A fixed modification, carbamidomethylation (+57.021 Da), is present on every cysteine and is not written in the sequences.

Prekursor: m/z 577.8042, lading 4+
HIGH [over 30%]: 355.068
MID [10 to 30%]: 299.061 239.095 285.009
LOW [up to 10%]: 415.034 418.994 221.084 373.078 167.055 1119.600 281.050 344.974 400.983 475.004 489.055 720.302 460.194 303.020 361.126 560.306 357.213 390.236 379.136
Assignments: 361.126 b4-H2O, 379.136 b4, 390.236 y6^2+, 460.194 b5-H2O, 560.306 y9^2+, 720.302 b7, 1119.600 y9
Rank 1: HN[-17.0265]GSVQNIDKIPQDLKDLYK - 35%; another sequence or form - 65%
Measured neutral mass: 2307.188 Da

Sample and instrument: Sample: Flavobacterium johnsoniae. Experimental condition: strain: CJ1827 (streptomycin-resistant derivative of ATCC 17061); material: cell lysate; medium: Casitone Yeast Extract (CYE); extract: anti-GFP co-immunoprecipitation after DSSO cross-linking. Proteins were proteolysed with trypsin. Mass spectrometer used: Q Exactive Plus. Fragments with a clear isotope pattern were recalculated as singly charged ions.